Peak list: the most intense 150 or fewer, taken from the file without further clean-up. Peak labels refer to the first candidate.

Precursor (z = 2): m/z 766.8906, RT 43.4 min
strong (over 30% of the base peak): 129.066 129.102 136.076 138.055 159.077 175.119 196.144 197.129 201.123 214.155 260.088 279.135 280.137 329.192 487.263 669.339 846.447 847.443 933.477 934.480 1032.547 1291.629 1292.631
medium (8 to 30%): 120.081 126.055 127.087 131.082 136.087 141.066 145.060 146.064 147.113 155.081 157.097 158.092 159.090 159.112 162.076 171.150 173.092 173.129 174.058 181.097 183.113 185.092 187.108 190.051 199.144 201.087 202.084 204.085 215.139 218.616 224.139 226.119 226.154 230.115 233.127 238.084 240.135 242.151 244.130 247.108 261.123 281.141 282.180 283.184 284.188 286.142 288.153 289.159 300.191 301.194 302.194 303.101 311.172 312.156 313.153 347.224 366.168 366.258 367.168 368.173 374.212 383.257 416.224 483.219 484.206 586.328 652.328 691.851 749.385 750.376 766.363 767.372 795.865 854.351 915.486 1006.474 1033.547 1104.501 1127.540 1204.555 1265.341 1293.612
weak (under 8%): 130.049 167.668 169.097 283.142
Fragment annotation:
- 175.119: y1
- 329.192: y3
- 416.224: y4
- 487.263: y5
- 586.328: y6
- 749.385: y7
- 846.447: y8
- 933.477: y9
- 1032.547: y10
- 1291.629: y13
- 242.151: b2
- 158.092: y1-NH3
- 224.139: b2-H2O
- 311.172: b3-H2O
- 312.156: b3-NH3
- 483.219: b5-H2O
- 484.206: b5-NH3
- 214.155: a2
- 260.088: SGD internal
- 313.153: ASPG internal
- 136.076: imm. Y
- 847.443: y8 iso1
- 934.480: y9 iso1
- 1033.547: y10 iso1
- 1292.631: y13 iso1
Peptide: QISGDVSPYVASPGR
Probability: 99%
Modifications: none
Molecular formula: C66H105N19O23
Monoisotopic mass: 1531.7631 Da
Precursor error: +2.3 ppm
Bonds covered: 10 of 14
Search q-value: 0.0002
Stretches of unproven order: Q1-I2, S3-D5, P13-G14

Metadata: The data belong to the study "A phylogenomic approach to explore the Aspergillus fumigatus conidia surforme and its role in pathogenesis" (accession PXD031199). Proteins were proteolysed with trypsin. For these measurements the instrument was Q Exactive HF.